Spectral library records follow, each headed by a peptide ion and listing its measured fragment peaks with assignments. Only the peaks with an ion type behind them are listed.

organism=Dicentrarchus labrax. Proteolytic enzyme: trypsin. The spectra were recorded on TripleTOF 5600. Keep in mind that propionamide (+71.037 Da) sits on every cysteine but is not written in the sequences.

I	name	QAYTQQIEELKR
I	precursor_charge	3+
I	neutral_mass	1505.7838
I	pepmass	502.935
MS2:
pk 172.104 6.1 [a2]
pk 175.118 9.1 [y1]
pk 183.078 6.1 [b2-NH3]
pk 337.691 12.2 [y5^2]
pk 358.172 12.2 [internal TQQ]
pk 394.240 12.2 [y6^2]
pk 416.303 12.2 [y3]
pk 458.263 15.2 [y7^2]
pk 496.933 100.0 [parent-H2O^3]
pk 497.260 30.3 [parent-NH3^3]
pk 513.781 18.3 [y8-NH3^2]
pk 522.301 12.2 [y8^2]
pk 545.338 18.3 [y4]
pk 572.812 30.5 [y9^2]
pk 574.261 15.2 [b5-H2O]
pk 654.355 36.4 [y10^2]
pk 674.388 78.9 [y5]
pk 702.333 14.7 [b6-H2O]
pk 703.317 1.4 [b6-NH3]
pk 787.459 33.5 [y6]
pk 915.522 27.4 [y7]
pk 1026.540 9.1 [y8-NH3]
pk 1043.578 9.1 [y8]
pk 1144.621 9.1 [y9]
P(correct): 99%

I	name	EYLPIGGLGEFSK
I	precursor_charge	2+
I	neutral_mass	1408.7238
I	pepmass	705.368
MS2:
pk 136.077 5.9 [imm. Y]
pk 217.121 3.9 [y2-NH3]
pk 234.145 10.8 [y2]
pk 265.117 92.9 [a2]
pk 275.103 18.7 [b2-H2O]
pk 293.116 100.0 [b2]
pk 360.187 7.9 [y7-H2O^2]
pk 381.209 12.8 [y3]
pk 388.191 10.8 [b3-H2O]
pk 406.197 30.3 [b3]
pk 559.317 23.5 [y11^2]
pk 567.276 28.5 [y5]
pk 598.316 4.9 [b5-H2O]
pk 680.364 6.9 [y6]
pk 737.396 14.8 [y7]
pk 794.399 93.0 [y8]
pk 907.483 43.2 [y9]
pk 986.522 9.9 [y10-H2O]
pk 1004.540 65.6 [y10]
pk 1005.550 81.3 [y10 isotope]
pk 1117.636 23.6 [y11]
P(correct): 99%

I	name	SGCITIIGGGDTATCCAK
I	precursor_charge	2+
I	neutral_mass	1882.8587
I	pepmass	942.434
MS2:
pk 291.117 2.3 [a3]
pk 319.105 10.4 [b3]
pk 392.191 5.3 [y3]
pk 497.217 1.9 [y9-H2O^2]
pk 515.230 11.2 [b5-H2O]
pk 533.234 7.7 [b5]
pk 566.244 12.8 [y4]
pk 618.328 2.7 [a6]
pk 628.317 19.4 [b6-H2O]
pk 646.323 14.8 [b6]
pk 667.281 7.4 [y5]
pk 731.413 2.7 [a7]
pk 738.331 2.7 [y6]
pk 741.391 9.3 [b7-H2O]
pk 759.411 9.5 [b7]
pk 798.412 1.9 [b8-H2O]
pk 816.423 5.4 [b8]
pk 839.366 5.9 [y7]
pk 873.450 2.3 [b9]
pk 954.407 3.0 [y8]
pk 1011.419 6.5 [y9]
pk 1045.508 1.9 [b11]
pk 1068.444 17.8 [y10]
pk 1107.466 2.3 [y11-H2O]
pk 1125.465 100.0 [y11]
pk 1199.566 1.1 [b13-H2O]
pk 1217.589 1.5 [b13]
pk 1220.563 2.3 [y12-H2O]
pk 1238.551 76.1 [y12]
pk 1351.616 14.7 [y13]
pk 1434.653 1.9 [y14-H2O]
pk 1452.687 28.0 [y14]
P(correct): 99%